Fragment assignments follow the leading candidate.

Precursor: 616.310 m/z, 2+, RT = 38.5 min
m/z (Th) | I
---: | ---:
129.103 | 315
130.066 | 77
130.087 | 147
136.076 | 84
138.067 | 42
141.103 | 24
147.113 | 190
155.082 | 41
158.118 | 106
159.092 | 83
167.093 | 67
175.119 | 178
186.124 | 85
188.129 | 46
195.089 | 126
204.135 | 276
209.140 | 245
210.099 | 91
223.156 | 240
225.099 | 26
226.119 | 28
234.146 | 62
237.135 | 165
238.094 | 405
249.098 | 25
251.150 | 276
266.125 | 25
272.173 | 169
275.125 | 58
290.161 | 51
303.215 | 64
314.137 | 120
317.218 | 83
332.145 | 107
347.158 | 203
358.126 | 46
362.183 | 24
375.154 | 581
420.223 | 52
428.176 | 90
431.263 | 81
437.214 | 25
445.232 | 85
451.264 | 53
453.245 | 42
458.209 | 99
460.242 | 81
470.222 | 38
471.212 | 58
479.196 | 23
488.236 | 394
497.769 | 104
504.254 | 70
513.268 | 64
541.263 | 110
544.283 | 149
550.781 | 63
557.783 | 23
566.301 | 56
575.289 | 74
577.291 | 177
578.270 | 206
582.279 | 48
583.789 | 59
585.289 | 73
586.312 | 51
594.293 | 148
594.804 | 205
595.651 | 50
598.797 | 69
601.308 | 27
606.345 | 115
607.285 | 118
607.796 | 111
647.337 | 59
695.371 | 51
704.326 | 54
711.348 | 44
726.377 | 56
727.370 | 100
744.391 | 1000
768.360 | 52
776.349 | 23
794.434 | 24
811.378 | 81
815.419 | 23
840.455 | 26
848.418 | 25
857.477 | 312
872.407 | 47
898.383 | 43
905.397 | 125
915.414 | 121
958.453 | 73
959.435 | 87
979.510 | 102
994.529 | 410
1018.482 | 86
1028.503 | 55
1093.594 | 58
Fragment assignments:
- y1-H2O, 129.10
- y1-NH3, 130.09
- y1, 147.11
- y2-H2O, 186.12
- y2, 204.14
- a2, 210.10
- int. HL-CO, 223.16
- b2, 238.09
- int. HL, 251.15
- int. HH, 275.13
- int. PSE, 314.14
- y3, 317.22
- a3, 347.16
- b3, 375.15
- int. PSEN, 428.18
- y4, 431.26
- b8++, 458.21
- a4, 460.24
- b4-H2O, 470.22
- b4, 488.24
- y9++, 497.77
- int. PSENL, 541.26
- y10-NH3++, 557.78
- y10++, 566.30
- b5, 585.29
- parent-NH3++, 607.80
- y6, 647.34
- y7-H2O, 726.38
- y7-NH3, 727.37
- y7, 744.39
- y8-NH3, 840.46
- y8, 857.48
- b8-NH3, 898.38
- b8, 915.41
- y9, 994.53
- b9, 1028.50
Possible peptides:
1) (+43.01)-GHHLPSENLGK (99%)
PTMs: carbamylation on the N-terminus
Theoretical neutral mass: 1230.6105 Da
Backbone bonds with an ion: 9 of 10
Protein's organism: Homo sapiens

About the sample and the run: The sample material stems from Homo sapiens. Digestion: trypsin. The fragmentation method was HCD.